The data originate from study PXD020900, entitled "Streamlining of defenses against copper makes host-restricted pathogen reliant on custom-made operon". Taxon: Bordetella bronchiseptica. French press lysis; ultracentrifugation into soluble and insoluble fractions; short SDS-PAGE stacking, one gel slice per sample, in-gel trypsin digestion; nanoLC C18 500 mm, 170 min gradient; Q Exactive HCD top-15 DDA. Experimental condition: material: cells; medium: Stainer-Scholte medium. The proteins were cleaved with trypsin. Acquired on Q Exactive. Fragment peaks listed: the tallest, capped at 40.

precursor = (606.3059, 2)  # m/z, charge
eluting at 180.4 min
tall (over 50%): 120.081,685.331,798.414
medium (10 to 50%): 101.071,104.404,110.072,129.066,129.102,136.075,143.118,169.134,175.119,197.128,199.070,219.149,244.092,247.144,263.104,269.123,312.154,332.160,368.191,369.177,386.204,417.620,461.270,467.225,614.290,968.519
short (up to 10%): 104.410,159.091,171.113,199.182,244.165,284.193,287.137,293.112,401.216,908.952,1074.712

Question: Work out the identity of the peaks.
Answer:
175.12 → y1
467.23 → y3
614.29 → y4
685.33 → y5
798.41 → y6
968.52 → y8
129.07 → b2
244.09 → b3
287.14 → y2-NH3
101.07 → a2
143.12 → GL-CO internal
171.11 → GL internal
293.11 → YE internal
120.08 → immonium F
136.08 → immonium Y

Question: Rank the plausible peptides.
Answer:
* GADGLLAFYER (prob. 0.99)

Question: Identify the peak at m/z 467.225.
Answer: That peak, m/z 467.225, is y3: the last 3 residues (YER), charge 1+.

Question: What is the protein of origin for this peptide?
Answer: DNA ligase (ligA, Q7WCJ7), residues 291 to 301.

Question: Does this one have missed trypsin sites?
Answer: There are none.

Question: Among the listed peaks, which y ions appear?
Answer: y1, y3, y4, y5, y6 and y8.